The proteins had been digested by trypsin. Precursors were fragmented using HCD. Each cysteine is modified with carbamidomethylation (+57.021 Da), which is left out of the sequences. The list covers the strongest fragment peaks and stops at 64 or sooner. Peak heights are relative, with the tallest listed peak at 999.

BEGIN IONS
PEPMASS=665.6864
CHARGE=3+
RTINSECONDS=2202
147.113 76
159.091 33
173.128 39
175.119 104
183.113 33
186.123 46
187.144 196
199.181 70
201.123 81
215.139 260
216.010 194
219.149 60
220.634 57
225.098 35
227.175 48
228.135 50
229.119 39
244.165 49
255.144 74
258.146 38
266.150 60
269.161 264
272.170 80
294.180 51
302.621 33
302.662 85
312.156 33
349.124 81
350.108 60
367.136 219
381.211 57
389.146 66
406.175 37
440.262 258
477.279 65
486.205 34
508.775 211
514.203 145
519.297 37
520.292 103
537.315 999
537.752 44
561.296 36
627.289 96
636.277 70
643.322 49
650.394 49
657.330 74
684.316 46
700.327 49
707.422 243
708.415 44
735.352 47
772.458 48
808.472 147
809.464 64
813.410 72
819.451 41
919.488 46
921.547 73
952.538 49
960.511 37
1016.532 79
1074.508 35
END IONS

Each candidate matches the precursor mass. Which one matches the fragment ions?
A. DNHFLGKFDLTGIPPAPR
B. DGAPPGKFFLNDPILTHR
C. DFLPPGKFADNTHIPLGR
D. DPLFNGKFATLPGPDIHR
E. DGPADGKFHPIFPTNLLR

The answer is A, DNHFLGKFDLTGIPPAPR. In terms of matched b and y ions, the counts are 16 for A, 2 for B, 1 for C, 1 for D and 1 for E.

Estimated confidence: 0.99
Annotation: 175.119 = y1; 186.123 = int(GK); 187.144 = int(LT-CO); 201.123 = int(DL-CO); 215.139 = int(LT); 220.634 = y4 2+; 229.119 = int(DL); 255.144 = y2-NH3; 266.150 = int(PPA); 269.161 = y5 2+; 272.170 = y2; 349.124 = b3-H2O; 350.108 = b3-NH3; 367.136 = b3; 440.262 = y4; 514.203 = b4; 520.292 = y5-NH3; 537.315 = y5; 537.752 = b9 2+; 627.289 = b5; 650.394 = y6; 684.316 = b6; 707.422 = y7; 808.472 = y8; 921.547 = y9; 1074.508 = b9